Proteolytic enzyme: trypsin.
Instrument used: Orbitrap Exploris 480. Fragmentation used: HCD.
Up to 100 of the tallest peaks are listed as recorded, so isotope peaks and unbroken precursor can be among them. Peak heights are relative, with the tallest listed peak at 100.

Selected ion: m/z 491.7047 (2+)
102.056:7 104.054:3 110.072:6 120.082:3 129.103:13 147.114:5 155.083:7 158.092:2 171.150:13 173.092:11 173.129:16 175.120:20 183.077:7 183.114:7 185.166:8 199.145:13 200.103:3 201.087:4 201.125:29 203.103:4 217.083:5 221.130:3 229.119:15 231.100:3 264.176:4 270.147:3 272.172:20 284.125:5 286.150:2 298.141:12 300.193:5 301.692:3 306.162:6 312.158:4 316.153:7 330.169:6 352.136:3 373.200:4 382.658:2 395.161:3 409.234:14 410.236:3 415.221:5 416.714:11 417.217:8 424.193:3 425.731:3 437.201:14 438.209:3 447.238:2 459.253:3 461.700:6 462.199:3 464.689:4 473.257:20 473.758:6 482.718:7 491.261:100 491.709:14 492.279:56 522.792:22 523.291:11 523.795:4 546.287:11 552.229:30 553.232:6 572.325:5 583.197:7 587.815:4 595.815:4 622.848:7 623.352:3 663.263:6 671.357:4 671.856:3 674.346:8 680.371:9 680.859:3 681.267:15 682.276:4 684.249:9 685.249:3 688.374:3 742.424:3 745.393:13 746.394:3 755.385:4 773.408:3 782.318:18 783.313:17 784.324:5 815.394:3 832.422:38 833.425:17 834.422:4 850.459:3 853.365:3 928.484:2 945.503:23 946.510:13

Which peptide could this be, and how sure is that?
EATEDMMR - confident

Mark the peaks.
102.056 → a1+
104.054 → imm M
158.092 → y1-NH3+
173.092 → a2+
175.120 → y1+
183.077 → b2-H2O+
201.087 → b2+
284.125 → b3-H2O+
306.162 → y2+
382.658 → y6-H2O++
437.201 → y3+
552.229 → y4+
553.232 → y4+ isotope
663.263 → y5-H2O+
681.267 → y5+
682.276 → y5+ isotope
782.318 → y6+
853.365 → y7+
Probably mixed in: IDTVVISAQHHPR, charge 3, m/z 491.61; its peaks: b2+ 229.119, y2+ 272.172, b3+ 330.169, y3+ 409.234, y4+ 546.287, y5+ 674.346, y6+ 745.393, y7+ 832.422, y8+ 945.503